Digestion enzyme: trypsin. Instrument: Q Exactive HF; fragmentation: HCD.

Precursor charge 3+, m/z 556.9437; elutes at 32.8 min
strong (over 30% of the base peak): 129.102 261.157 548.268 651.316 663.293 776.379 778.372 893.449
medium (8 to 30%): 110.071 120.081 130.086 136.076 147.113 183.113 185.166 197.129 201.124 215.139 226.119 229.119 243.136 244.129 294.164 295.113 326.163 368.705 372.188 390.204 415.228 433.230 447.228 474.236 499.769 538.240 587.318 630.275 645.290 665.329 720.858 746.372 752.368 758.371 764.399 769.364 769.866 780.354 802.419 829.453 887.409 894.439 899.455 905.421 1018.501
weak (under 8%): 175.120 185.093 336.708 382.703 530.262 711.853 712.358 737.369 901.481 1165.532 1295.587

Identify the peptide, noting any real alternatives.
IDKFM[+15.9949]LELDGTENK [firm]

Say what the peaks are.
{"y6": 663.29, "y7": 776.38, "y1-H2O": 129.10, "y5": 548.27, "y13++": 778.37, "y2": 261.16, "b7": 893.45, "b5": 651.32, "y1": 147.11, "y8": 905.42, "immonium F": 120.08, "y13-CH4SO++": 746.37, "b2": 229.12, "a2": 201.12, "y2-NH3": 244.13, "b6": 764.40, "y13-NH3++": 769.87, "y12++": 720.86, "y9": 1018.50, "y8-H2O": 887.41, "b7++": 447.23, "y6-H2O": 645.29, "y13-H2O++": 769.36, "y3-H2O": 372.19, "y1-NH3": 130.09, "internal-LE": 243.14, "b5++": 326.16, "internal-FM[+15.9949]": 295.11, "b5-CH4SO": 587.32, "y3": 390.20, "internal-LE-CO": 215.14, "y7-H2O": 758.37, "b6++": 382.70, "y11-NH3": 1295.59, "y10": 1165.53, "y5-H2O": 530.26, "y12-H2O++ M+1": 712.36, "y12-H2O++": 711.85}

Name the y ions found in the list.
y1, y2, y3, y5, y6, y7, y8, y9, y10, y12 and y13.

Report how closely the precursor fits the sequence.
The theoretical m/z is 556.9432, which gives an error of +1.0 ppm.

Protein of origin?
Beta-enolase (F2P81_017933, A0A6A4S9A7), residues 367 to 380 (not unique: other genes encoding it, 2).